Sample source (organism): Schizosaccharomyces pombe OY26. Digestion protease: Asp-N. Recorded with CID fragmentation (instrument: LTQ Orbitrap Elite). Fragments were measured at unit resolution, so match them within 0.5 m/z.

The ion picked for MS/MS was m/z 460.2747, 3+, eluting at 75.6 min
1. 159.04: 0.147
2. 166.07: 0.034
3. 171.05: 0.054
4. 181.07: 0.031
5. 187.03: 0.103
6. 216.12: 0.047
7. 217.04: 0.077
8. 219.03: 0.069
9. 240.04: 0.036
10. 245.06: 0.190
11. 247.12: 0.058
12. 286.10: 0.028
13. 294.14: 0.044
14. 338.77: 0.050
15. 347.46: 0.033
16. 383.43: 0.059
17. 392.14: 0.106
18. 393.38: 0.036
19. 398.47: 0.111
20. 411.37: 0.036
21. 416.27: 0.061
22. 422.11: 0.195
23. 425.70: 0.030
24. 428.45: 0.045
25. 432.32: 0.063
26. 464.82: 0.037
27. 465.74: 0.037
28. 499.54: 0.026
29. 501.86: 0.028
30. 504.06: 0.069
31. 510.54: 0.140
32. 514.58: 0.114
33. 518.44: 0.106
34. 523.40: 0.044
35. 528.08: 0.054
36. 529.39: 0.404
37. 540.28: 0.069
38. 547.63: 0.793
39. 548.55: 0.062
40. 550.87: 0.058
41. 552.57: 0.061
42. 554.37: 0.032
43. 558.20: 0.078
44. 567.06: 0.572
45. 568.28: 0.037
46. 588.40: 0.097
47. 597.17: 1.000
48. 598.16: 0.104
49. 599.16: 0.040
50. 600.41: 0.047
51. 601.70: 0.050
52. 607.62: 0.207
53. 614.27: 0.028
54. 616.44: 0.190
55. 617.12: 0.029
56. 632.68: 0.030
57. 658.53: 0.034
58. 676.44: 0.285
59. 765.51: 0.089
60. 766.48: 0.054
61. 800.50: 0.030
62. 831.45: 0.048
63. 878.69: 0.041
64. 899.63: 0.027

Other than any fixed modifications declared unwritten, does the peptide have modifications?
Nope.

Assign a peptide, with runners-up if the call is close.
DAVSKLPKFVKF
Match probability: 99%
Next best: none found

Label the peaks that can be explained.
597.17 -> y10++, 547.63 -> y9++, 607.62 -> b11++, 422.11 -> y11+++, 159.04 -> a2+, 398.47 -> y10+++, 187.03 -> b2+, 765.51 -> y6+, 540.28 -> y4+, 383.43 -> y6++, 766.48 -> y6+ iso1, 294.14 -> y2+, 166.07 -> y1+, 614.27 -> b6+, 286.10 -> b3+

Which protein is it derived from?
N-terminal acetyltransferase B complex subunit arm1 (arm1, Q9Y809), residues 800 to 811.